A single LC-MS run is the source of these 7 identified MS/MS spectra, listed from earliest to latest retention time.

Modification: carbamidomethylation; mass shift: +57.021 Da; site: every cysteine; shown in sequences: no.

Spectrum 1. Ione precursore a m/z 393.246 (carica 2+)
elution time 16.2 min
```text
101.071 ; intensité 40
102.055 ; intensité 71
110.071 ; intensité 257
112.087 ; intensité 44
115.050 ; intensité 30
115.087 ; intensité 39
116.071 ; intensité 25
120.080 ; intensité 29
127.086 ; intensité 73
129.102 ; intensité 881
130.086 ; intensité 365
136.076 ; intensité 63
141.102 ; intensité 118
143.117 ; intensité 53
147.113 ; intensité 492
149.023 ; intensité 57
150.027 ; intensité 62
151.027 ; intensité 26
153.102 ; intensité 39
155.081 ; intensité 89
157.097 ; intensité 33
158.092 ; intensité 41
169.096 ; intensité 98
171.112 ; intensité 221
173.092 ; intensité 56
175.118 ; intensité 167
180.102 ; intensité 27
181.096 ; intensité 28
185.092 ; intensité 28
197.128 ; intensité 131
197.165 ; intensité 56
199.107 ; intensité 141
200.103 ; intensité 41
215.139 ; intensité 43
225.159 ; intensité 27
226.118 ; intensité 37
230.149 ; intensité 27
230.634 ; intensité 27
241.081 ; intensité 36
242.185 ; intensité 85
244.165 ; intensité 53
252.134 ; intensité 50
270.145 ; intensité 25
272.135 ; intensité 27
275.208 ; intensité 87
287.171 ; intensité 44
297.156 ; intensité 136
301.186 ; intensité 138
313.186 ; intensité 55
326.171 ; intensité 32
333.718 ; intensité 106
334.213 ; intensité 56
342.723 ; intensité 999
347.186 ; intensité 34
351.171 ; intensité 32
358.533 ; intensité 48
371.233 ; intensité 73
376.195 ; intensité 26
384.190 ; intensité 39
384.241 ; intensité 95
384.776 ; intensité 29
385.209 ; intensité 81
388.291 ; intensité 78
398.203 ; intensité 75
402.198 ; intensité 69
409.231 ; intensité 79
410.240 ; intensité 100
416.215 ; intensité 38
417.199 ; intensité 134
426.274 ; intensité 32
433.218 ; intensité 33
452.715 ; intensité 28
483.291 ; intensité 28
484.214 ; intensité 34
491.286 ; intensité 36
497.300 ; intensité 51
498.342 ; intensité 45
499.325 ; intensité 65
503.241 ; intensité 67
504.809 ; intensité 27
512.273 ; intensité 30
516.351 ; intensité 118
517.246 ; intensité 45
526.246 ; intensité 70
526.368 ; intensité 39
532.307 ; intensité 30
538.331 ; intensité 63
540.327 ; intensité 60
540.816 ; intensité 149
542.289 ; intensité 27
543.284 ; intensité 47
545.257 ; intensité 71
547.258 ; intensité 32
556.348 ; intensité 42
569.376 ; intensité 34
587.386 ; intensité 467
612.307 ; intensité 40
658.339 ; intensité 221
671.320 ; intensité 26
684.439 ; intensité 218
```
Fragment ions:
y1 +K	147.113
y2 +K	275.208
y3 +L	388.291
y4 +Q	516.351
y5 +A	587.386
y6 +P	684.439
y6^2	342.723
b2 +TP	199.107
b3 +A	270.145
b4 +Q	398.203
y1-18	129.102
y1-17	130.086
y4-18	498.342
y4-17	499.325
y6-17^2	334.213
b2-18	181.096
b3-18	252.134
a2	171.112
precursor-18^2	384.241
int PAQ	297.156
int AQL	313.186
int PAQL	410.240
int PAQLK	538.331
imm Q	101.071
Assignment: TPAQLKK
Confidence in the match: 99%
Calculated mass: 784.4807 Da | Bond coverage: 6 of 6 | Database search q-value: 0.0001 | Protein match: Valine--tRNA ligase (Vars1, Q9Z1Q9) | Residues the ladder does not order: none
Looks chimeric with: KLEDGPK [z=2] - b2 242.185, y2 244.165, y3 301.186, y4 416.215, y5 545.257, y6 658.339

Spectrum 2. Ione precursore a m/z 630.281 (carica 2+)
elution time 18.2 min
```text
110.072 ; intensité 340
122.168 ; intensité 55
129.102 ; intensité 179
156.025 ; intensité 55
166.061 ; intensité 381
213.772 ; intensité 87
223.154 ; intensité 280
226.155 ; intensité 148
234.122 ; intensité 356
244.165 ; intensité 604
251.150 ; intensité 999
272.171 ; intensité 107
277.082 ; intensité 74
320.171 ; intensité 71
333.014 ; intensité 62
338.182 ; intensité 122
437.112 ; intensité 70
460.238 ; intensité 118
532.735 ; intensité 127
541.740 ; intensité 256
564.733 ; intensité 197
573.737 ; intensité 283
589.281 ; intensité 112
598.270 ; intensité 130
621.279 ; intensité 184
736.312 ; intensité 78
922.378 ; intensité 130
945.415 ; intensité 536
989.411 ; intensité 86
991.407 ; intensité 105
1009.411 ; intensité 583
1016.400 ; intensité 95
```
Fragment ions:
y2 +PK	244.165
y4 +SE	460.238
y5 +E	589.281
y6 +M[Oxidation]	736.312
y8 +GE	922.378
y9 +S	1009.411
y10^2 +H	573.737
b2 +LH	251.150
b3 +S	338.182
b9	1016.400
y1-18	129.102
y2-18	226.155
y9-64	945.415
y9-18	991.407
y10-64^2	541.740
y10-18^2	564.733
b3-18	320.171
a2	223.154
precursor-18^2	621.279
imm H	110.072
Assignment: LHSGEM[Oxidation]ESEPK
Confidence in the match: 99%
Calculated mass: 1258.5500 Da | Bond coverage: 7 of 10 | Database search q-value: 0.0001 | Protein match: Vascular cell adhesion protein 1 (Vcam1, P29533) | Residues the ladder does not order: G4-E5, S8-E9, P10-K11

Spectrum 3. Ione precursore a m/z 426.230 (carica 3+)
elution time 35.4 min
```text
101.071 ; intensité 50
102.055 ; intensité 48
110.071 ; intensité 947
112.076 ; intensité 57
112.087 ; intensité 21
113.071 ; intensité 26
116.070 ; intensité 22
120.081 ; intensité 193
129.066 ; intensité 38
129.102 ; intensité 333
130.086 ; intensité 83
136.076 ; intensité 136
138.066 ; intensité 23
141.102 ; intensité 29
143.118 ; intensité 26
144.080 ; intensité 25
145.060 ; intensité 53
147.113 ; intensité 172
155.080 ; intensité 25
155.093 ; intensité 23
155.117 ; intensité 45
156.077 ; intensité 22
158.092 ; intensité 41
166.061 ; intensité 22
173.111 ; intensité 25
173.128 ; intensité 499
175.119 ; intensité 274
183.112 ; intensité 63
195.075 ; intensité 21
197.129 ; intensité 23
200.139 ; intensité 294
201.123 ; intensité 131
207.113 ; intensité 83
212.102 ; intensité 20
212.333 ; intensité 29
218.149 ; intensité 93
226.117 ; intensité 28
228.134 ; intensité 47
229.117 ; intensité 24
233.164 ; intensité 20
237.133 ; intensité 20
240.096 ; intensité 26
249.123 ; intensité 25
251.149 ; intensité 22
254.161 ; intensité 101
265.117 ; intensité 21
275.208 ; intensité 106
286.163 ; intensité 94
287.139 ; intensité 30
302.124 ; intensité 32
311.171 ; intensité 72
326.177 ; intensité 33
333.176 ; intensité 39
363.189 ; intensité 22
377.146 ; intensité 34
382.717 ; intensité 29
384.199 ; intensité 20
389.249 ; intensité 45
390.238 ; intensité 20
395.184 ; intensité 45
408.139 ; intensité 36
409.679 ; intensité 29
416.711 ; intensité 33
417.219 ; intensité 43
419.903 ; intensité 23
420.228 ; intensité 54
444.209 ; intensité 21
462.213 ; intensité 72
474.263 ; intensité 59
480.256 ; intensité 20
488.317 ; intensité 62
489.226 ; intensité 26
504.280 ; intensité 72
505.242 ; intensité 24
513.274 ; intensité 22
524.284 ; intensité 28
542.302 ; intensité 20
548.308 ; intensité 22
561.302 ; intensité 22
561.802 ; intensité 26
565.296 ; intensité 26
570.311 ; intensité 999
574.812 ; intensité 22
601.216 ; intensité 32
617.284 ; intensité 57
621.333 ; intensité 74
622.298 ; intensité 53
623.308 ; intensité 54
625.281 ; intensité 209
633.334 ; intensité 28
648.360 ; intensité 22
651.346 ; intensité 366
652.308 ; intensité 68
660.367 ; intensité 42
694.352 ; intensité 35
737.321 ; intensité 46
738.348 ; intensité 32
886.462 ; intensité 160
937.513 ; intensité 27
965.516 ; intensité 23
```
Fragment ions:
y1 +R	175.119
y3 +TL	389.249
y4 +V	488.317
y6 +GD	660.367
y8 +PE	886.462
y10^2 +PR	570.311
b7^2	395.184
y1-17	158.092
y9-17^2	513.274
y10-18^2	561.302
y10-17^2	561.802
precursor-18^3	420.228
int PRPE	480.256
imm E	102.055
imm H	110.071
imm R-17	112.087
Assignment: HPRPEGDVTLR
Confidence in the match: 99%
Calculated mass: 1275.6684 Da | Bond coverage: 6 of 10 | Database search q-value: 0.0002 | Residues the ladder does not order: P2-R3, P4-E5, G6-D7, T9-L10

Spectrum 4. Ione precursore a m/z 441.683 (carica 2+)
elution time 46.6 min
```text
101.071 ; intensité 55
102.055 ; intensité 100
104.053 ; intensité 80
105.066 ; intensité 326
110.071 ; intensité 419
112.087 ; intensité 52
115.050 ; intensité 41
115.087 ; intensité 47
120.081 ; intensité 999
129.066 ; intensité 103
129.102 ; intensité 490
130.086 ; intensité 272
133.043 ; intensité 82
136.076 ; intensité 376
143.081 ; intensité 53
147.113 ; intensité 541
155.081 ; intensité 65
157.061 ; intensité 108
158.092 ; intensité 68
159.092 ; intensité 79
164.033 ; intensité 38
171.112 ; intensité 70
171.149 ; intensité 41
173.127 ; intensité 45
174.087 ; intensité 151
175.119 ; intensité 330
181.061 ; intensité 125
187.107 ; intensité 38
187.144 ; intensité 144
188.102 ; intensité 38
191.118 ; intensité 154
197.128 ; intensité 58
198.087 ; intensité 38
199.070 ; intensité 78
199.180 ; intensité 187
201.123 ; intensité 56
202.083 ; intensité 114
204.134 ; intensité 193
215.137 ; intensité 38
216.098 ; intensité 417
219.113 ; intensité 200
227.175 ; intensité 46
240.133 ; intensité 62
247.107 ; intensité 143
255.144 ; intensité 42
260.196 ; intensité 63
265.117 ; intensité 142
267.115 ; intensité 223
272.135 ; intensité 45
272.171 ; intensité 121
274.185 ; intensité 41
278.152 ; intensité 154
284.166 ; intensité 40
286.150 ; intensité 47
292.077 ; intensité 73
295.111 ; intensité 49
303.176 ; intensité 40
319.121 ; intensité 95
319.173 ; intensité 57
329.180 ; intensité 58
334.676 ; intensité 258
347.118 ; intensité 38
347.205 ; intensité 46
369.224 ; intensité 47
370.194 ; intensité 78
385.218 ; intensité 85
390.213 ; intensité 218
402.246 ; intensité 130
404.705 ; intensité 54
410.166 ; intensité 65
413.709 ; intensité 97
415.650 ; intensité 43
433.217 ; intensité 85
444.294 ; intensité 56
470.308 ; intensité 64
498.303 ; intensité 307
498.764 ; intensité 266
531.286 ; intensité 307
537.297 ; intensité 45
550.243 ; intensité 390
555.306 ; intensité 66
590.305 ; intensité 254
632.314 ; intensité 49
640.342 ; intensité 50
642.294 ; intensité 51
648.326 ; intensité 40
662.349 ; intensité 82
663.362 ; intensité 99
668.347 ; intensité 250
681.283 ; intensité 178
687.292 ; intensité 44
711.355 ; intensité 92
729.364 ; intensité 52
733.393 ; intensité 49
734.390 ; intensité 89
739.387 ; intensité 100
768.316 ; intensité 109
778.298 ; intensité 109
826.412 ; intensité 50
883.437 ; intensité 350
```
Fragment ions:
y1 +K	147.113
y2 +G	204.134
y3 +W	390.213
y4 +C	550.243
y5 +M	681.283
y6 +S	768.316
b2 +NS	202.083
y1-18	129.102
y1-17	130.086
y2-17	187.107
y4-17^2	267.115
a2	174.087
imm M	104.053
imm C(cam)	133.043
imm W	159.092
Assignment: NSMCWGK
Confidence in the match: 99%
Calculated mass: 881.3524 Da | Bond coverage: 6 of 6 | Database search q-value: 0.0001 | Protein match: T-cell immunoglobulin and mucin domain-containing protein 4 (Timd4, Q6U7R4) | Residues the ladder does not order: none
Looks chimeric with: SQLLGSAHEVQR [z=3] - y1 175.119, b2 216.098, y2 303.176, b3 329.180, y3 402.246, y4 531.286, y5 668.347, y6 739.387, y7 826.412, y8 883.437

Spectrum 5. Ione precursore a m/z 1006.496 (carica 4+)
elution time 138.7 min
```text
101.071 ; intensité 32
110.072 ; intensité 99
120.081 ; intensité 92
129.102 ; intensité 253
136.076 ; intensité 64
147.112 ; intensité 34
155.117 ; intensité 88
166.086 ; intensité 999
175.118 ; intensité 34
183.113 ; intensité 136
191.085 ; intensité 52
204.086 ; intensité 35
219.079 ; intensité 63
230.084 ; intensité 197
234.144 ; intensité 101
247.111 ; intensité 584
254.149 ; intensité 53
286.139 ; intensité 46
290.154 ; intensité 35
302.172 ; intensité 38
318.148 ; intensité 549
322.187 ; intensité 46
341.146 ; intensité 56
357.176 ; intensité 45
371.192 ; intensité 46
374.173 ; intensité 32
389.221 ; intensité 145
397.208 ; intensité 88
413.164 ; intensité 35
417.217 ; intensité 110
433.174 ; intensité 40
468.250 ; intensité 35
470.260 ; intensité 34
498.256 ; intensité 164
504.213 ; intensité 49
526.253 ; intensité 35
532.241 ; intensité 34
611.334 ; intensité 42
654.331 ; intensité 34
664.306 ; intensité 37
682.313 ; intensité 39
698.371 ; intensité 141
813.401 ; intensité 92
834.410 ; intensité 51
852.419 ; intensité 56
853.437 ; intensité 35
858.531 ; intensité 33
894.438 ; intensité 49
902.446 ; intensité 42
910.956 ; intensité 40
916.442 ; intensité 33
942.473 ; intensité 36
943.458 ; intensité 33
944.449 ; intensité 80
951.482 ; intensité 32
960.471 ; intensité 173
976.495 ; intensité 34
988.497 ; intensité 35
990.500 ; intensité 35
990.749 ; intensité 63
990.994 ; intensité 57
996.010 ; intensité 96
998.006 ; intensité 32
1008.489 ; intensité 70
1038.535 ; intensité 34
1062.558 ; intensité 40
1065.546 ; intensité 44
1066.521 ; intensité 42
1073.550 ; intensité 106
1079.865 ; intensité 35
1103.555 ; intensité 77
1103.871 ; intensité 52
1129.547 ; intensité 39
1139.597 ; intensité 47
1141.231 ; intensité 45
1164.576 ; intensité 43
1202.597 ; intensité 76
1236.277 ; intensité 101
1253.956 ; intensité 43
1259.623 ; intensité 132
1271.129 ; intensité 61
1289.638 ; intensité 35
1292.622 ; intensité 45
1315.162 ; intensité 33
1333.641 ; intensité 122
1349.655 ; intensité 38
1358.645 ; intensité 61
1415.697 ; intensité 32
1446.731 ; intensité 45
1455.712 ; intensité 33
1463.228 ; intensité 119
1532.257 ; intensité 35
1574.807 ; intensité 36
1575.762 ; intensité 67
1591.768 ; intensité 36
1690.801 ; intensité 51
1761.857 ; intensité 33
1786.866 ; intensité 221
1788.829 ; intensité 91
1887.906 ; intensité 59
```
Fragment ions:
y1 +K	147.112
y2 +S	234.144
y3 +Y	397.208
y4 +T	498.256
y5 +I	611.334
y6 +S	698.371
y7 +D	813.401
y8 +F	960.471
y9 +L	1073.550
y10 +E	1202.597
y11 +M	1333.641
y12 +I	1446.731
y15 +PDQ	1786.866
y16 +T	1887.906
y16^2	944.449
y17^2 +K	1008.489
y19^2 +EI	1129.547
y22^2 +PAD	1271.129
y25^3 +LSS	943.458
y26^2 +P	1463.228
y32^3	1164.576
y35^3 +AVD	1259.623
b2 +VM[Oxidation]	247.111
b3 +A	318.148
b4 +V	417.217
b5 +D	532.241
b29^2	1532.257
y1-18	129.102
y8-18	942.473
y24-17^2	1349.655
b2-64	183.113
b3-64	254.149
a3	290.154
a4	389.221
precursor-64^4	990.500
int M[Oxidation]A-28	191.085
int M[Oxidation]A	219.079
int AVD	286.139
int SIT	302.172
int PDQ	341.146
int DQI	357.176
int DALA	371.192
int IME	374.173
int PADE	413.164
int M[Oxidation]AVD	433.174
int PADEI	526.253
imm Q	101.071
imm H	110.072
imm F	120.081
imm Y	136.076
precursor-64^4 M+1	990.749
precursor-64^4 M+2	990.994
Assignment: VM[Oxidation]AVDALASSHPLSSPADEIKTPDQIMELFDSITYSK
Confidence in the match: 99%
Calculated mass: 4021.9541 Da | Bond coverage: 23 of 36 | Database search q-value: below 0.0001 | Protein match: Aminopeptidase N (Anpep, P97449) | Residues the ladder does not order: V1-M2, A6-H11, L13-S15, P16-D18, E19-I20, P23-Q25

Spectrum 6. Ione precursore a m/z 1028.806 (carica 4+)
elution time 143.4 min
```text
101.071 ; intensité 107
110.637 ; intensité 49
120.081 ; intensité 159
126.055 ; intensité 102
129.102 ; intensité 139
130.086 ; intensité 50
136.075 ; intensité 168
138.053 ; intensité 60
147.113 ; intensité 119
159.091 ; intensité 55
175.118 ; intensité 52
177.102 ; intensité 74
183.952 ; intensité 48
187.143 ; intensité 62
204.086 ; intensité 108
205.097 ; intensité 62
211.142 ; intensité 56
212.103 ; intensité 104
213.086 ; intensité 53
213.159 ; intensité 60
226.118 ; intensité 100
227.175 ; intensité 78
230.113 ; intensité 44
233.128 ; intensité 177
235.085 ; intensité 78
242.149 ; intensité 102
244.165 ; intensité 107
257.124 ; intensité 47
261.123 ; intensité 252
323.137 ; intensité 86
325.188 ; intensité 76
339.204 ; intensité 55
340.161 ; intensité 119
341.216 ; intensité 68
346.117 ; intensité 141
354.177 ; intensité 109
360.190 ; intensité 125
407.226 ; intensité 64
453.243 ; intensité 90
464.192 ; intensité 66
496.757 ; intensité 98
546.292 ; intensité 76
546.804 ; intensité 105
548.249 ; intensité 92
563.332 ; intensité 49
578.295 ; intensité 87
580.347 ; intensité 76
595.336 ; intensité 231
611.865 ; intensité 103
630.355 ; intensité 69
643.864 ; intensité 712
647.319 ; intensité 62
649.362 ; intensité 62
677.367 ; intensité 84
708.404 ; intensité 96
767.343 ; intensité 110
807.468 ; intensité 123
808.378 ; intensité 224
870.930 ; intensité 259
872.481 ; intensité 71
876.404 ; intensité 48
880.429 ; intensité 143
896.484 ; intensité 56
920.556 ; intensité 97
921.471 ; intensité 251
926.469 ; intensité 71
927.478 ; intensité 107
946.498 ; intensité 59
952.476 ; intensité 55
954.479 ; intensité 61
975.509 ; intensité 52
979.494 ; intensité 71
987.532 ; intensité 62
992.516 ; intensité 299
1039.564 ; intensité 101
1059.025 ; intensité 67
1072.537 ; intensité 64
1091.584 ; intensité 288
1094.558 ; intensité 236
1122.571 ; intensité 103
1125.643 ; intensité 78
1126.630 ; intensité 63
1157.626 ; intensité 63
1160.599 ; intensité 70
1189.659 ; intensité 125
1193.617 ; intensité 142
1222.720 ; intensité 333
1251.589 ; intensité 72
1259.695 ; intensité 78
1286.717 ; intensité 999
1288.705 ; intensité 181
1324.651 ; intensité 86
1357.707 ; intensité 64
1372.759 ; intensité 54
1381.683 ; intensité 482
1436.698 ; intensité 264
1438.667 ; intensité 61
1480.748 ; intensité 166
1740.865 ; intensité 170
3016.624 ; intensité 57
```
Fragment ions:
y1 +K	147.113
y7	896.484
y9^2 +PV	546.804
y10 +P	1189.659
y10^2	595.336
y11 +P	1286.717
y11^2	643.864
b4^2	205.097
b9	921.471
b10 +A	992.516
b10^2	496.757
b11 +V	1091.584
b11^2	546.292
b14 +CGQ	1436.698
b20^2	1072.537
y1-17	130.086
y10-64^2	563.332
y11-64	1222.720
y11-64^2	611.865
a2	129.102
int LQV	341.216
int CGQ	346.117
int QPQ	354.177
int PQQLL	580.347
int PQQLLQ	708.404
imm Q	101.071
imm F	120.081
Assignment: GVDHLTNAIAVCGQPQQLLQVLQQTLPPPVFQM[Oxidation]LLTK
Confidence in the match: 90%
Calculated mass: 4111.1962 Da | Bond coverage: 11 of 36 | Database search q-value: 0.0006 | Protein match: Mitochondrial import receptor subunit TOM20 homolog (Tomm20, Q9DCC8) | Residues the ladder does not order: G1-H4, L5-I9, C12-Q14, P15-Q20, V21-L26, P29-V30, F31-T36

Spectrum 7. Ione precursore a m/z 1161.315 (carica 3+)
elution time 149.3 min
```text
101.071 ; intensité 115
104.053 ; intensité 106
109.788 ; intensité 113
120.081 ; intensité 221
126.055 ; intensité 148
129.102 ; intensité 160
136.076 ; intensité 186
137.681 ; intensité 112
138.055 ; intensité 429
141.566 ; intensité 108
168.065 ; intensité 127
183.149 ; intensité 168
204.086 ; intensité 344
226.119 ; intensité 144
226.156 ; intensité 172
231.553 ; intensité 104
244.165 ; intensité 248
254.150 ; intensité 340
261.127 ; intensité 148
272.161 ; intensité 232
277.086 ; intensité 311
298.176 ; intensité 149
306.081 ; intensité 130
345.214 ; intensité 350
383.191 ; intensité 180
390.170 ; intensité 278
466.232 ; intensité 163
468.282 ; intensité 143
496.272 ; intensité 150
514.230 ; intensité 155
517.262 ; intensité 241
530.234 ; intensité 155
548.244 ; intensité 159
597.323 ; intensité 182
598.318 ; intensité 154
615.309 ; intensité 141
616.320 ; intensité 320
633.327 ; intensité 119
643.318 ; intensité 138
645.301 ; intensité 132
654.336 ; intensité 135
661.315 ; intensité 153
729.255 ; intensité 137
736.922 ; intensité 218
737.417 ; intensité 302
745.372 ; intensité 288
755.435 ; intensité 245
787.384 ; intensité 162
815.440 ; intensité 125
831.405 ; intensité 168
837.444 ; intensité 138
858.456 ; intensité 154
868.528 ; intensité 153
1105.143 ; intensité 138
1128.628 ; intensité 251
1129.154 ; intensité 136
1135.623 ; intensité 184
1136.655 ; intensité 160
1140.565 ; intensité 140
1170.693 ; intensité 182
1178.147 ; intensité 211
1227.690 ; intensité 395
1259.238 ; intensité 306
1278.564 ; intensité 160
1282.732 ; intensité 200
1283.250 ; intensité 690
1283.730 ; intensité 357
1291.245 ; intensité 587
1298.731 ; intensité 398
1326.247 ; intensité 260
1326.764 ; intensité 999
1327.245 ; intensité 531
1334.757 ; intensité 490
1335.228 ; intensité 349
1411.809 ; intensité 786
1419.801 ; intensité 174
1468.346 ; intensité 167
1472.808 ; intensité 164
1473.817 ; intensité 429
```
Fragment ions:
y2 +PK	244.165
y3 +T	345.214
y5 +GD	517.262
y6 +V	616.320
y7 +E	745.372
y8 +I	858.456
y11 +AKI	1170.693
y13 +AG	1298.731
y14 +L	1411.809
y25^2	1282.732
y26^2 +S	1326.247
b3 +GTL	272.161
b5 +M[Oxidation]E	548.244
b6 +L	661.315
b12	1227.690
y1-18	129.102
y2-18	226.156
y6-18	598.318
b3-18	254.150
b5-18	530.234
b6-64	597.323
b6-18	643.318
a6	633.327
int ISP	298.176
int LM[Oxidation]E	390.170
imm Q	101.071
imm M	104.053
Assignment: GTLM[Oxidation]ELGISPIVTSGLIMQLLAGAKIIEVGDTPK
Confidence in the match: 90%
Calculated mass: 3480.9187 Da | Bond coverage: 15 of 33 | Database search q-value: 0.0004 | Residues the ladder does not order: G1-L3, M4-E5, G7-I8, P10-V12, T13-L20, A22-G23, A24-I26, G30-D31, P33-K34

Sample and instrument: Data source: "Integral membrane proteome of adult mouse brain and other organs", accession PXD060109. Sample from Mus musculus. Recorded for this sample: genotype: wild type; material: spleen; extract: integral membrane fraction (carbonate-extracted); time: adult. Protein cleavage by trypsin.